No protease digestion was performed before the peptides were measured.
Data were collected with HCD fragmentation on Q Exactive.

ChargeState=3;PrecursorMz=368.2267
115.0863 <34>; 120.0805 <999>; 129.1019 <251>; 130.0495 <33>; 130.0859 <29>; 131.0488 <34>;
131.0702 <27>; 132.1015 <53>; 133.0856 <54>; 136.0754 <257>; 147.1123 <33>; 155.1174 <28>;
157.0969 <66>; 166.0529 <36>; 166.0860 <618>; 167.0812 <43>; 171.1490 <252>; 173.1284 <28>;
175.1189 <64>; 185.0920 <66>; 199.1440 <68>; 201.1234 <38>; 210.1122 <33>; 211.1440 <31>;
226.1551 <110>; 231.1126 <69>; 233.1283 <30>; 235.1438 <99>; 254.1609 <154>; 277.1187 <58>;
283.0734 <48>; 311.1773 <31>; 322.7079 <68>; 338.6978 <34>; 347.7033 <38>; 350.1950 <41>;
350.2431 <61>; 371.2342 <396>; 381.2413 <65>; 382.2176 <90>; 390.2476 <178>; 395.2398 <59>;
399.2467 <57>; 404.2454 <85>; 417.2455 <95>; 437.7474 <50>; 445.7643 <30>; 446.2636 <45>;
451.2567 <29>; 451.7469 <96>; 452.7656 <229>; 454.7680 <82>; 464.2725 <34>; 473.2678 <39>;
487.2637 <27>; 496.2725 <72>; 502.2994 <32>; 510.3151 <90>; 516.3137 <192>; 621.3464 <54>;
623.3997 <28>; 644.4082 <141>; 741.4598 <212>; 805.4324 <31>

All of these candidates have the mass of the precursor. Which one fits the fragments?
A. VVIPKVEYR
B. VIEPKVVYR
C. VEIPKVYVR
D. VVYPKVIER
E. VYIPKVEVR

Answer: D
Matched b and y ions by option: 5 for A, 4 for B, 3 for C, 10 for D and 3 for E.

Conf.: 99%
Peak assignments:
y6^2 371.23
immonium Y 136.08
a2 171.15
y7^2 452.77
y6 741.46
y4 516.31
y5 644.41
y3 417.25
b2 199.14
y5^2 322.71
y1 175.12
y8^2 502.30